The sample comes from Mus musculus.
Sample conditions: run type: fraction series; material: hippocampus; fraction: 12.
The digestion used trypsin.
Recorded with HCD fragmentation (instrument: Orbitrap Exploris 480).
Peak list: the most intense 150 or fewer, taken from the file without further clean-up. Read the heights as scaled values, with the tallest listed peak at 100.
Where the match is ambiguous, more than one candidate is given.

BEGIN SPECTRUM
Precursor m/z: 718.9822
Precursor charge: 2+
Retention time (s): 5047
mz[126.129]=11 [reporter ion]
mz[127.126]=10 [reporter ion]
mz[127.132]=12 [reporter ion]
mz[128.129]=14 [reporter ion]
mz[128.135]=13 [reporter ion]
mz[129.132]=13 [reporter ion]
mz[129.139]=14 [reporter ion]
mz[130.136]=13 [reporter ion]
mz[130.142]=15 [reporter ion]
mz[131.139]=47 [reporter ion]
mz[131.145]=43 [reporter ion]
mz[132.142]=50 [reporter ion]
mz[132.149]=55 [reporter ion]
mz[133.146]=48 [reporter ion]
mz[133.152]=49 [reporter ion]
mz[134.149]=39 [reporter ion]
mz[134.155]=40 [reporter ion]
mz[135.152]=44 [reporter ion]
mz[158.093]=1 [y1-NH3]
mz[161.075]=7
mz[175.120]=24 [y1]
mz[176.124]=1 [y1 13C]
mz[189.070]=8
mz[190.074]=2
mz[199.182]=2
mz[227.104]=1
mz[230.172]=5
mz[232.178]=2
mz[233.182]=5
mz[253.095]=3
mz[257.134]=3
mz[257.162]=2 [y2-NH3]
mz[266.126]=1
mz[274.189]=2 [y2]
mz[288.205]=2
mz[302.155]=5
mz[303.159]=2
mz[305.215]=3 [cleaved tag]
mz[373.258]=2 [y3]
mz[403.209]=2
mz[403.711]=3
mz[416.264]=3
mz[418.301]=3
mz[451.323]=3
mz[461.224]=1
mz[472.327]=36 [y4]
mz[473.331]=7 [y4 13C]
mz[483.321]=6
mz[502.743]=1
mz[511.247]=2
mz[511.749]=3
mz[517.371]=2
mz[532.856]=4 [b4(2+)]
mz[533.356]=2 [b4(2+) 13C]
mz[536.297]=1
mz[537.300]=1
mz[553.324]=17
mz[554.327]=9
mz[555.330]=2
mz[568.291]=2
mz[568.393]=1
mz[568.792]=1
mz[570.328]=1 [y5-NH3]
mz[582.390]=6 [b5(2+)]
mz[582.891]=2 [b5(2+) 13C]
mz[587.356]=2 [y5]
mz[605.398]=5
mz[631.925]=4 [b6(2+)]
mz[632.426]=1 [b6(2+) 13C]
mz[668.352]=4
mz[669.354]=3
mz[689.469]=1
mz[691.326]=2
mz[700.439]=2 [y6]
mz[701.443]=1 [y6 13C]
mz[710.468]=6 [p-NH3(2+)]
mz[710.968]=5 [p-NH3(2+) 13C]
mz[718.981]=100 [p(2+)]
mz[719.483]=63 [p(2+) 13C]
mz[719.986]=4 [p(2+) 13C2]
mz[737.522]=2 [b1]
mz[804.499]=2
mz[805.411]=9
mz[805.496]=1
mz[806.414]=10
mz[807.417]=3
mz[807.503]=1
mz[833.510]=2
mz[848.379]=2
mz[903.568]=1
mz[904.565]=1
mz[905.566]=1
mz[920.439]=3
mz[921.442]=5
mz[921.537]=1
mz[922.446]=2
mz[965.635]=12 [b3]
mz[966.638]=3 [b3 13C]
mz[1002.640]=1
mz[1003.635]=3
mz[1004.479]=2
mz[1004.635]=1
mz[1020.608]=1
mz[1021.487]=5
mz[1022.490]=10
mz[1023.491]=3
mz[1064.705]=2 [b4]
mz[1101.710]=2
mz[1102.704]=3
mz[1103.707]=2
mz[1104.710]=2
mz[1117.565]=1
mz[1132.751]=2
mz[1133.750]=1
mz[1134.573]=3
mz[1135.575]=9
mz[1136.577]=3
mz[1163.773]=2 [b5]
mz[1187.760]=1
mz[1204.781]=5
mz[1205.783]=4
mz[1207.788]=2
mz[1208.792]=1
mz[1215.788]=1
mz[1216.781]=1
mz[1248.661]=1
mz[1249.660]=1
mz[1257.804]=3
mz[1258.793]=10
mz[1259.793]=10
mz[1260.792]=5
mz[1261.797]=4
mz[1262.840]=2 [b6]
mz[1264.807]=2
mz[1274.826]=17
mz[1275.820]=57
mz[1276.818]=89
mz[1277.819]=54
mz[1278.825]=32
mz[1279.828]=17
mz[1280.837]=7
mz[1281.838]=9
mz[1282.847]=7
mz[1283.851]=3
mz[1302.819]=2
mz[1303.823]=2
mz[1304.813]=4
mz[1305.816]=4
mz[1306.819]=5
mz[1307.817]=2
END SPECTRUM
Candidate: [+304.2071]-K[+304.2071]LDVVVR
Assignment confidence: 0.98
Share of listed intensity explained: 59%; Backbone bonds with an ion: 6 of 6; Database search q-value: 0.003; Species: Mus musculus; Precursor neutral mass: 1435.950 Da; Order taken from the database: none